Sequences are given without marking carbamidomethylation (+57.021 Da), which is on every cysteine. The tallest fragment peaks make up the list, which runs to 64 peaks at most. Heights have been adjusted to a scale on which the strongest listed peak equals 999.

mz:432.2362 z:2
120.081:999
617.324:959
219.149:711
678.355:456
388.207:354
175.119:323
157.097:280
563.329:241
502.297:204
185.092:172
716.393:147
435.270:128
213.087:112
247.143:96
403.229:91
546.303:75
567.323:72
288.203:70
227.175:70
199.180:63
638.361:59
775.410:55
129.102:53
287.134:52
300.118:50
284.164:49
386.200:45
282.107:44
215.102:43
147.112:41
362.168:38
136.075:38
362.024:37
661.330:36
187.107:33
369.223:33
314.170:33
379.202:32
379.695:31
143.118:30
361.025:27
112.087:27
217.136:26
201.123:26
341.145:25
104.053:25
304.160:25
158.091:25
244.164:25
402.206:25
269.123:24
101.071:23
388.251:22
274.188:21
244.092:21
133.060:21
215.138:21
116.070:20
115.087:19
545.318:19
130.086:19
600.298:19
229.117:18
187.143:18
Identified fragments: {"imm F": 120.081, "y5": 617.324, "a2": 219.149, "y1": 175.119, "y4": 502.297, "y6": 716.393, "b2": 247.143, "y3": 403.229, "y2-NH3": 287.134, "y3-NH3": 386.200, "int. VD": 215.102, "b3": 362.168, "int. VD-CO": 187.107, "int. VDV": 314.170, "imm R-NH3": 112.087, "int. VE-CO": 201.123, "y2": 304.160, "y1-NH3": 158.091, "y5-NH3": 600.298, "int. VE": 229.117}
Candidate: FVDVVER [99%]
Modifications: none
Calculated mass: 862.4549 Da
Error: +3.4 ppm
Matched intensity: 56%
Cleavages seen: 6 of 6
Neutral mass: 862.458 Da
Probably co-isolated: SPDQFLR (2+), giving b2 185.092, y2 288.203, b3 300.118, y3 435.270, y4 563.329, y5 678.355, y6 775.410

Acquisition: The sample was taken from Marchantia polymorpha. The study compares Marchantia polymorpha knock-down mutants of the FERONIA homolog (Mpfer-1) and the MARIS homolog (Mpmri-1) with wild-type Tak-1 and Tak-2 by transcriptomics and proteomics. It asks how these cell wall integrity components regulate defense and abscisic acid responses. Experimental condition: run type: fraction series; material: thallus with rhizoids; pooled conditions: Tak-1, Tak-2, Mpfer-1, Mpmri-1; extract: strong cation exchange fractionation; fraction: SCX fraction 5. Protease: trypsin. These are HCD spectra acquired on Q Exactive Plus.